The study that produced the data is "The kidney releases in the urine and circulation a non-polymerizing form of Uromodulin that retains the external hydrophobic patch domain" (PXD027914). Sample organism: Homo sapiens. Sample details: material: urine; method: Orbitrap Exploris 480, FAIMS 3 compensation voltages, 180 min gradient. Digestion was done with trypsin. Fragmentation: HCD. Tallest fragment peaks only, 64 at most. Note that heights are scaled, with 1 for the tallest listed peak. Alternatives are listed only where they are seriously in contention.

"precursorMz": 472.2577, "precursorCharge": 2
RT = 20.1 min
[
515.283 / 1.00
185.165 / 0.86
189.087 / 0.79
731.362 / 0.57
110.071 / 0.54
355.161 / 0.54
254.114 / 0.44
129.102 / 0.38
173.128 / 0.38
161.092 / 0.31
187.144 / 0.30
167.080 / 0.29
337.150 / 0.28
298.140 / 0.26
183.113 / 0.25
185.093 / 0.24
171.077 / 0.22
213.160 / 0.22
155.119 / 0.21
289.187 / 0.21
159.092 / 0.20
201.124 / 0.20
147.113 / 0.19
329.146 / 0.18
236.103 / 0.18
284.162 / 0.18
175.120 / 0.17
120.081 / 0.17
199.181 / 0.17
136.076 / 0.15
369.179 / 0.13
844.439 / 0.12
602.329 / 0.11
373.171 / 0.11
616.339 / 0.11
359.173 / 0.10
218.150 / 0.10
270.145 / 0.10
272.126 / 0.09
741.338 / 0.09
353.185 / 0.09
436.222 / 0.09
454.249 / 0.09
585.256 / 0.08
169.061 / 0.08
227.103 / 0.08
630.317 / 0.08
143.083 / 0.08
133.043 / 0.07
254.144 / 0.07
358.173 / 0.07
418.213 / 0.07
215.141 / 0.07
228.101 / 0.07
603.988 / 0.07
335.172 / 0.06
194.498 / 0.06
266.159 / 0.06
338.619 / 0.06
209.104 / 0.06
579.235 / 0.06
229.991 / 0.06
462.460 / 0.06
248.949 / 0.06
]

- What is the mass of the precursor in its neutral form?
  A neutral mass of 942.501 Da follows from (m/z − 1.00728) × 2.

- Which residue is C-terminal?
  K, that is, lysine.

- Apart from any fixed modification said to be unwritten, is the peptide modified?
  No, there is none to report.

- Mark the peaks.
  129.10 → y1-H2O+
147.11 → y1+
185.17 → a2+
201.12 → y2-NH3+
213.16 → b2+
218.15 → y2+
254.11 → internal-EAA-H2O
272.13 → internal-EAA
289.19 → y3+
298.14 → internal-PEA
369.18 → internal-PEAA
515.28 → y5+
630.32 → y6+
731.36 → y7+
844.44 → y8+

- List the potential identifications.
  VLTDPEAAK - 99%

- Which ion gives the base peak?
  m/z 515.283 corresponds to y5+, i.e. the last 5 residues (PEAAK), charge 1+.

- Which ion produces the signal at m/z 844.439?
  The m/z 844.439 peak is y8+, meaning the last 8 residues (LTDPEAAK), charge 1+.